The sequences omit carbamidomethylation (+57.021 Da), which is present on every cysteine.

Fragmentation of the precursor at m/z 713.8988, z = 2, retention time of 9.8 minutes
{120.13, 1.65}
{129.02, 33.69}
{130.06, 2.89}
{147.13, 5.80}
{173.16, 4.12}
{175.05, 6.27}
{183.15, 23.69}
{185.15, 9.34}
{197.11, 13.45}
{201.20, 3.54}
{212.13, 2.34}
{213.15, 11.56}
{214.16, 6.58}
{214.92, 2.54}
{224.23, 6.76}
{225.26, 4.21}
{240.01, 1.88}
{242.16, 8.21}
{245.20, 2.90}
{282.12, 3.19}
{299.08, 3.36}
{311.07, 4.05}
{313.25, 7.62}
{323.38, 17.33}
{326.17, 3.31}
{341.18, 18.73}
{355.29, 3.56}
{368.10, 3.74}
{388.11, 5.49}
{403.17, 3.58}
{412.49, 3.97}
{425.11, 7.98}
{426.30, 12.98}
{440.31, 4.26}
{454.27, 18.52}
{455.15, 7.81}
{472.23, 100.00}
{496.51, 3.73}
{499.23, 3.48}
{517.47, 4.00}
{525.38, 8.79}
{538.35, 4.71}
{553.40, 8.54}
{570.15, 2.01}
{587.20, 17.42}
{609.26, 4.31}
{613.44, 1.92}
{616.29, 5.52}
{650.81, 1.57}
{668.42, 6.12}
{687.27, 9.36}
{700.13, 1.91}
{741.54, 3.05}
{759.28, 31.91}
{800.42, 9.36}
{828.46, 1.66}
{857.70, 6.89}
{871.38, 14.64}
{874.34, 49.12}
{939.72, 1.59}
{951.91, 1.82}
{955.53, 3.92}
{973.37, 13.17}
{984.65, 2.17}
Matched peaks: 472.23 y4 | 341.18 y3-18 | 454.27 b4 | 587.20 y5 | 973.37 y8 | 426.30 a4 | 242.16 b2 | 224.23 b2-18 | 175.05 y1 | 355.29 b3 | 570.15 y5-17
Hits:
1) QLLVEEQDLLAR - 98%
PTMs: none
Elemental formula: C62H107N17O21
Monoisotopic mass: 1425.7827 Da
Error: +0.2 ppm
Cleavages seen: 6 of 11
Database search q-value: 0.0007
Residues whose order the peaks leave open: Q1-L2, E5-Q7, L9-A11

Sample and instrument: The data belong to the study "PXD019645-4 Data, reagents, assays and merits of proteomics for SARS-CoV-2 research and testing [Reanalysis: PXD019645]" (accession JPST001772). The proteins were cleaved with trypsin. Instrument of acquisition: Orbitrap Fusion Lumos. Fragment masses are of low resolution, good to about 0.5 m/z.